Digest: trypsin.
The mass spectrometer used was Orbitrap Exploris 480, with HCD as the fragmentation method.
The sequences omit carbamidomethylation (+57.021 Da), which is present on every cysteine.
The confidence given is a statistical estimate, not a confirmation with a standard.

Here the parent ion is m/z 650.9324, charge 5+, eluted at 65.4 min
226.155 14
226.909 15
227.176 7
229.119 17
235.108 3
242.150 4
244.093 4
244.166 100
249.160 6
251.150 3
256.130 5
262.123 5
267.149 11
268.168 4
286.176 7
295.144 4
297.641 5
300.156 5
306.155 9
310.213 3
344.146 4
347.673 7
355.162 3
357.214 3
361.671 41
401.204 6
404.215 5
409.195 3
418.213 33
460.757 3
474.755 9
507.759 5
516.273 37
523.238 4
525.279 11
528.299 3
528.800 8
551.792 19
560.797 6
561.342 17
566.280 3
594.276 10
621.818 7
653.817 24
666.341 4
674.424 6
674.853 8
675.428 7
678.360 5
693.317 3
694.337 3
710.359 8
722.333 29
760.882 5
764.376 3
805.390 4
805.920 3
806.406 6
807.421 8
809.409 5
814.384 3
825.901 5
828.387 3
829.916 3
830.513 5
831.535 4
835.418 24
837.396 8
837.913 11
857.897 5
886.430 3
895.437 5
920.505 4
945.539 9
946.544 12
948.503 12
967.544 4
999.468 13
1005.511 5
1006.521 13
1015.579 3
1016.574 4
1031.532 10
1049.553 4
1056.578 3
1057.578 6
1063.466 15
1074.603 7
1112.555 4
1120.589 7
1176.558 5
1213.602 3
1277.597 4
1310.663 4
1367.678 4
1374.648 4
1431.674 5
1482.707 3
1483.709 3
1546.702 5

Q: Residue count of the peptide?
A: Its length is 30 residues.

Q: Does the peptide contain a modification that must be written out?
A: Yes, this peptide has oxidation on M26.

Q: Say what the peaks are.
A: y2-H2O+ 226.155, internal-LL 227.176, internal-ID 229.119, internal-QL 242.150, y2+ 244.166, internal-GPT 256.130, b4++ 262.123, internal-LTA-H2O 268.168, internal-LTA 286.176, b5++ 297.641, internal-AID 300.156, internal-DLD 344.146, b6++ 361.671, internal-TAID 401.204, b3+ 409.195, b7++ 418.213, b8++ 474.755, b9-H2O++ 516.273, b4+ 523.238, b9++ 525.279, b10-H2O++ 551.792, b10++ 560.797, a5+ 566.280, b5+ 594.276, y12-CH4SO++ 621.818, y12++ 653.817, b12-NH3++ 666.341, b12++ 674.853, y13-CH4SO++ 678.360, a6+ 694.337, y13++ 710.359, b6+ 722.333, y14++ 760.882, y16-CH4SO++ 805.920, a7+ 807.421, y15++ 809.409, b7+ 835.418, y16++ 837.913, y17-H2O++ 886.430, y17++ 895.437, a8+ 920.505, b8+ 948.503, b9-H2O+ 1031.532, b9+ 1049.553, b10+ 1120.589

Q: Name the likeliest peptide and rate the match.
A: RHDNAQLLTAIDLDGPTIGLARVGSM(ox)CDPK (99%)

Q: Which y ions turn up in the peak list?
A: y2, y12, y13, y14, y15, y16 and y17.